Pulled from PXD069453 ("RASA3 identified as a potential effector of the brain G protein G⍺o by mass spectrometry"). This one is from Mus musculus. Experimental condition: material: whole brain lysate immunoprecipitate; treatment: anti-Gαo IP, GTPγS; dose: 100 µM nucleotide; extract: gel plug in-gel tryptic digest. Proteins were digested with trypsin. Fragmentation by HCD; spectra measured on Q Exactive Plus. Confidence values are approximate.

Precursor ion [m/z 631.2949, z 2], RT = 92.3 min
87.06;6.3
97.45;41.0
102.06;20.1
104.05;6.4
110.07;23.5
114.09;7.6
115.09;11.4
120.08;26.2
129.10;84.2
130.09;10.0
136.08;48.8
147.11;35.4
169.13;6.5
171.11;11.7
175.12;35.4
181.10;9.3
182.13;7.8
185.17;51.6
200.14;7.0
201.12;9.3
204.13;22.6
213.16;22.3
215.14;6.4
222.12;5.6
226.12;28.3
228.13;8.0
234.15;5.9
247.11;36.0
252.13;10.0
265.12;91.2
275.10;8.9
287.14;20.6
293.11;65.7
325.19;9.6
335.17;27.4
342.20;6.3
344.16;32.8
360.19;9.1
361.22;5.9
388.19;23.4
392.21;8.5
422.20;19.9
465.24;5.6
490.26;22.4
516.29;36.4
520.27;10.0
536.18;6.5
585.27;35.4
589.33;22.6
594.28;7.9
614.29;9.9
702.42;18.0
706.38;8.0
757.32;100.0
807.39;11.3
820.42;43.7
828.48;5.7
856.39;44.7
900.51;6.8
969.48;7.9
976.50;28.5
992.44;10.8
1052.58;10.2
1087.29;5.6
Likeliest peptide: EYLVGDYSMGK
Reliability: 0.99
Close rivals: none found
PTMs: none
Mass error: +4.4 ppm
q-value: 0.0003
From protein: Brefeldin A-inhibited guanine nucleotide-exchange protein 3 (Arfgef3, Q3UGY8)
Stretches of unproven order: E1-Y2, G5-D6
Annotation:
- y(1)+, 147.11
- y(2)+, 204.13
- y(3)+, 335.17
- y(4)+, 422.20
- y(5)+, 585.27
- y(7)+, 757.32
- y(8)+, 856.39
- y(9)+, 969.48
- b(2)+, 293.11
- y(1)-H2O+, 129.10
- y(1)-NH3+, 130.09
- b(2)-H2O+, 275.10
- b(3)-H2O+, 388.19
- a(1)+, 102.06
- a(2)+, 265.12
- int. LV-CO, 185.17
- int. LV, 213.16
- M immonium, 104.05
- Y immonium, 136.08